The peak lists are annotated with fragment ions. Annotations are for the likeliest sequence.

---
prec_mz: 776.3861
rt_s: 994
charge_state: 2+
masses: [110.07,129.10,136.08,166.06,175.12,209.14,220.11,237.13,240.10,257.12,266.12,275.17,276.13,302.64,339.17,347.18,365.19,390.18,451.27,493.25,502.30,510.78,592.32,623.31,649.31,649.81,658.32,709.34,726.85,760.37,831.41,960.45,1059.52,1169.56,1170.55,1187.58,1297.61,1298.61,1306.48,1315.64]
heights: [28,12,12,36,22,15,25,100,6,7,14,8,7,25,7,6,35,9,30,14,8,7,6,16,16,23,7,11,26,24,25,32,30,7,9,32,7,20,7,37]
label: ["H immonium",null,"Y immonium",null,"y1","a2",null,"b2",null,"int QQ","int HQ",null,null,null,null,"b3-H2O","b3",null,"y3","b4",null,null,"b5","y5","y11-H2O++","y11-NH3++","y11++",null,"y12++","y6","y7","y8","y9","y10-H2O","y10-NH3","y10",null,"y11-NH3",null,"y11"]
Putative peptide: VHQQVEAHGDYIR
Probability: 99%
Close rivals: none close
Chemical formula: C67H102N22O21 | Share of listed intensity explained: 77% | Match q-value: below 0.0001 | Source protein: Beta'-coat protein (EmuJ_000262400, A0A087W284) | Species: Echinococcus multilocularis | Measured neutral mass: 1550.758 Da

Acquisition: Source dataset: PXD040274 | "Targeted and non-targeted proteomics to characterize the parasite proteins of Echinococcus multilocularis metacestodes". Taxonomy: Echinococcus multilocularis. Sample details: material: metacestode vesicle tissue; method: nanoLC C18, Q Exactive, data-dependent label-free. Protease used: trypsin. The method of fragmentation was HCD.